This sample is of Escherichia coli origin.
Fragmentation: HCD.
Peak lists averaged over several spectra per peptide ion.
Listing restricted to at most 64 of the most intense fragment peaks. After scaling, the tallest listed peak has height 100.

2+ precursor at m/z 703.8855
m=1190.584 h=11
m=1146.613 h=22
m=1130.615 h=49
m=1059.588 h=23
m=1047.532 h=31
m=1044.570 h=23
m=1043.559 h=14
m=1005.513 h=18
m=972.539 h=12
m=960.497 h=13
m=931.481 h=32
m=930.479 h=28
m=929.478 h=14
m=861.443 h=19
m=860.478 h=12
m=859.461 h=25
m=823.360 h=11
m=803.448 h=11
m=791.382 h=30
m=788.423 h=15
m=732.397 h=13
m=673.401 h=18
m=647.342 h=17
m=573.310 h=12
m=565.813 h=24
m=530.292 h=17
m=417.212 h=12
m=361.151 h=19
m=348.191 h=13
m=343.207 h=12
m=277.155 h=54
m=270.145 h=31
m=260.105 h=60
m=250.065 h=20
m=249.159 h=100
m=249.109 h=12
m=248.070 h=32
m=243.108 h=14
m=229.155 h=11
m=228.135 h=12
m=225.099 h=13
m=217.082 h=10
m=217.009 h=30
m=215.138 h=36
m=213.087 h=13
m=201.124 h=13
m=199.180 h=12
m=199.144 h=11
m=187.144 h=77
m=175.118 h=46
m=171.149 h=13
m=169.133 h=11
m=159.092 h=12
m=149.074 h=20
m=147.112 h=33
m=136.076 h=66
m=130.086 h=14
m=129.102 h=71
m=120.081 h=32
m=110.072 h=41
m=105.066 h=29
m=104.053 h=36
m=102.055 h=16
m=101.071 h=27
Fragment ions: y1 at 147.112; y5 at 673.401; y6 at 788.423; y7 at 859.461; y8 at 972.539; y9 at 1059.588; y9^2 at 530.292; y10 at 1130.615; y10^2 at 565.813; b2 at 277.155; b3 at 348.191; y1-H2O at 129.102; y1-NH3 at 130.086; b4-H2O at 417.212; a2 at 249.159; imm Q at 101.071; imm E at 102.055; imm Y at 136.076; y7 13C at 860.478
Candidate sequences:
- YIASLADELRQK | confident
Modifications: none | Formula: C62H103N17O20 | Monoisotopic mass: 1405.7565 Da | Explained intensity: 38% | Bonds covered: 7 of 11 | Protein: Putative glutamine amidotransferase YafJ (yafJ, Q47147) | Position in protein: 158-169